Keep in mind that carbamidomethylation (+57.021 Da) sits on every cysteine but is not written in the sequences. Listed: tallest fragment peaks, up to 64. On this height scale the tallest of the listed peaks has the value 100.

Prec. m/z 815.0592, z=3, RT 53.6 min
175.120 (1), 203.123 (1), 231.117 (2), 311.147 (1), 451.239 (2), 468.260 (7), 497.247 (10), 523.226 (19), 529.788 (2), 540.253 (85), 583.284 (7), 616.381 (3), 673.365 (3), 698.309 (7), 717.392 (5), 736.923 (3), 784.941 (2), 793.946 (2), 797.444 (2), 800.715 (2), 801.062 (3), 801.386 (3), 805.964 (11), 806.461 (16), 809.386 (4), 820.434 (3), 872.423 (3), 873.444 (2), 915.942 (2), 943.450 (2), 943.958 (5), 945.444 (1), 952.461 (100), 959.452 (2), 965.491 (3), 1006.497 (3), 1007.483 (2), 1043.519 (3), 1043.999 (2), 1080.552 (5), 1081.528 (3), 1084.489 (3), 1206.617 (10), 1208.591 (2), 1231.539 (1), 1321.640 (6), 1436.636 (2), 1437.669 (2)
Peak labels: y1 +R at 175.120, y6 at 673.365, y7 +F at 820.434, y9 +GE at 1006.497, y11 +SL at 1206.617, y12 +D at 1321.640, y17²⁺ at 952.461, b5 at 540.253, b13 at 1437.669, y17-H2O²⁺ at 943.450, y17-NH3²⁺ at 943.958, b3-NH3 at 311.147, b5-NH3 at 523.226, parent-NH3³⁺ at 809.386, int DPRV at 468.260, int PRVDD at 583.284, int PRVDDD at 698.309
Top hit: (carb)-RGAPDPRVDDDSLGEFPVTNSR, 0.90
Modifications: carbamylation on the N-terminus
Chemical formula: C101H159N33O38
Theoretical neutral mass: 2442.1524 Da
Mass error: +1.4 ppm
Matched intensity: 72%
Bonds covered: 7 of 21
From protein: Zinc finger protein ubi-d4 (DPF2, Q92785)
Species: Homo sapiens

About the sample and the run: Species sampled: Homo sapiens. Recorded for this sample: strain: U2OS; treatment: hydroxyurea; time: 2 h; extract: His10-SUMO-2 conjugate purification (denaturing). For digestion, trypsin was used. The method of fragmentation was HCD.